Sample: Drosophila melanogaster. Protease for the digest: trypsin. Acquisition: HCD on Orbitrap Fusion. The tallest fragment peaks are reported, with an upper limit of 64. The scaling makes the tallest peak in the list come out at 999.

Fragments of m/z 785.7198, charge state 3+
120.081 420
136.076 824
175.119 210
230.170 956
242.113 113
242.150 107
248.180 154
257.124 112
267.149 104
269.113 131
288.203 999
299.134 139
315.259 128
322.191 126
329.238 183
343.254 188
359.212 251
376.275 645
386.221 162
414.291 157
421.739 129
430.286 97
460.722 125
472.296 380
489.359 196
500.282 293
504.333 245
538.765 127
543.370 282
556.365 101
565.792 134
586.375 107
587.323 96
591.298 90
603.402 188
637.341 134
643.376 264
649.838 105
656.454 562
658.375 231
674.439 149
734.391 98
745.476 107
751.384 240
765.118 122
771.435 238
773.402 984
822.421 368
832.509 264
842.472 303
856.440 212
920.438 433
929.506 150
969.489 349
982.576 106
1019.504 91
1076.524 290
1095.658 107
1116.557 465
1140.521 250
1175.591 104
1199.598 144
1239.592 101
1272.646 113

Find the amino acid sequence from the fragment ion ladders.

The precursor ion at m/z 785.7198 carries charge 3+, so its neutral mass is 2354.138 Da.

Stepping through the y ions from the C-terminus, beginning from water plus a proton (19.018):
y1 175.119: +156.101 = R
y2 288.203: +113.084 = L/I
y4 500.282: +212.079 = tentatively D + P, order unknown
y5 637.341: +137.059 = H
y6 751.384: +114.043 = N
y7 822.421: +71.037 = A
y8 969.489: +147.068 = F
y9 1116.557: +147.068 = F
y(n) 1272.646: +156.089 = tentatively R, or G + V, order unknown
Subtracting the last y ion from MH+: 1082.50 = a gap (residues unknown)

Beginning at a proton (1.007), read the b ions from the N-terminus:
b1 359.212: +358.205 = E with the terminal +229.16
b2 472.296: +113.084 = L/I
b3 658.375: +186.079 = W
b4 773.402: +115.027 = D
b5 920.438: +147.036 = M(+15.99)
b7 1140.521: +220.083 = tentatively G + Y, order unknown
b8 1239.592: +99.071 = V

Between the cleavages of b 920.438 and y 1272.646, by the precursor mass: 163.07 = Y
Between the cleavages of b 1140.521 and y 1272.646, by the precursor mass: 57.01 = G

Result: (tmt)-ELWDM(ox)YGVFFANH(212.079 Da)LR, incomplete where a mass is shown. Mass does not tell L from I, so L stands for either.

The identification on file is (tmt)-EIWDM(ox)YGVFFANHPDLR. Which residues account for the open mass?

212.079 = PD (calculated 212.080)
Peptide mass: 2354.136 Da (calculated).

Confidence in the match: high
Annotated peaks:
175.119 → y1 +R
288.203 → y2 +L
500.282 → y4 +PD
637.341 → y5 +H
751.384 → y6 +N
822.421 → y7 +A
969.489 → y8 +F
1116.557 → y9 +F
1272.646 → y11 +GV
359.212 → b1 +(tmt)-E
472.296 → b2 +I
658.375 → b3 +W
773.402 → b4 +D
920.438 → b5 +M(ox)
1140.521 → b7 +YG
1239.592 → b8 +V
856.440 → b5-CH4SO
1019.504 → b6-CH4SO
1076.524 → b7-CH4SO
1175.591 → b8-CH4SO
120.081 → Imm-F
136.076 → Imm-Y
230.170 → tag ion